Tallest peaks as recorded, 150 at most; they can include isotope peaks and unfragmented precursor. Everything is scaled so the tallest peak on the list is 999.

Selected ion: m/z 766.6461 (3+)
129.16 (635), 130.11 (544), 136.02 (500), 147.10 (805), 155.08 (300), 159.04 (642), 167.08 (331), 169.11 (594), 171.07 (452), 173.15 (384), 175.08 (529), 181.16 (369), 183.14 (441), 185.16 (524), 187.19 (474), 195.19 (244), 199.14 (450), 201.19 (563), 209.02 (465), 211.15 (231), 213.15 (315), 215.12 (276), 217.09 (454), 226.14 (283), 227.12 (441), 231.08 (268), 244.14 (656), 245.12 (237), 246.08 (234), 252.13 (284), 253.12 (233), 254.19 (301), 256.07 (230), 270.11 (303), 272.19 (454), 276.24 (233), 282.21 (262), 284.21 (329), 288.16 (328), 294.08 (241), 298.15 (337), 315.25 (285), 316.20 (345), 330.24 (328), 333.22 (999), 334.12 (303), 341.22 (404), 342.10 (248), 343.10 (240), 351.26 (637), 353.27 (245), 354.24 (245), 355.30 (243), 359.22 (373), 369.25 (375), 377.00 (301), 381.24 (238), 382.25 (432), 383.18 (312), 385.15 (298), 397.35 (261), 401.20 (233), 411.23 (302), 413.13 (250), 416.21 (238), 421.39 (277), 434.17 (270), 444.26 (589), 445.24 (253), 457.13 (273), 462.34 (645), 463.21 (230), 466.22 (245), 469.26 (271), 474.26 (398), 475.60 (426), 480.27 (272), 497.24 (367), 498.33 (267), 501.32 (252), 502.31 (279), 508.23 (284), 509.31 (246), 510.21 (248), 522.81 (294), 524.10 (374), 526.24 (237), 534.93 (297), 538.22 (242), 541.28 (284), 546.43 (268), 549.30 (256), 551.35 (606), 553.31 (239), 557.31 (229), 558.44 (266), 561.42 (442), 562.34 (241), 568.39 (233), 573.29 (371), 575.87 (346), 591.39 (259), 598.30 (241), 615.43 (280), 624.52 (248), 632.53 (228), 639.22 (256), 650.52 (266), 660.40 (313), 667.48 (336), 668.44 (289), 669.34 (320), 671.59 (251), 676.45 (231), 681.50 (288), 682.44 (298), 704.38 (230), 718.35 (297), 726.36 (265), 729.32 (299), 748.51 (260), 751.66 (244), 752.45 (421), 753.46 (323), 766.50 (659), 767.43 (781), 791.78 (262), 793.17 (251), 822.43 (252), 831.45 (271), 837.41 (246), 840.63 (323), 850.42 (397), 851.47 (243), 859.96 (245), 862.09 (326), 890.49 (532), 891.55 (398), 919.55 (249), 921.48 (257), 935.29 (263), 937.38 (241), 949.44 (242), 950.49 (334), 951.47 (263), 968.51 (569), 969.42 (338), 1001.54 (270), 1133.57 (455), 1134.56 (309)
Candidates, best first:
1) LMHDAS[+79.9663]DSEVDQDDVVEWK (0.75)
2) LMHDASDS[+79.9663]EVDQDDVVEWK (0.25)
Source protein: Activity-dependent neuroprotector homeobox protein (Adnp, Q9Z103)
Residues: 954-972
Taxon: Mus musculus
What each peak is (best match): 129.16 y1-18, 147.10 y1, 159.04 imm W, 217.09 a2, 315.25 y2-18, 333.22 y2, 382.25 b3, 462.34 y3, 463.21 y3 13C, 469.26 b8^2 or a4, 497.24 b4, 561.42 y4, 568.39 b5, 660.40 y5, 681.50 y11^2, 850.42 b7, 851.47 b7 13C, 890.49 y7, 937.38 b8, 1001.54 y8-17, 1133.57 y9, 1134.56 y9 13C

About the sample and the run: This one is from Mus musculus. What were the spectra measured on? Orbitrap Fusion Lumos. Fragment m/z values are accurate only to about 0.5.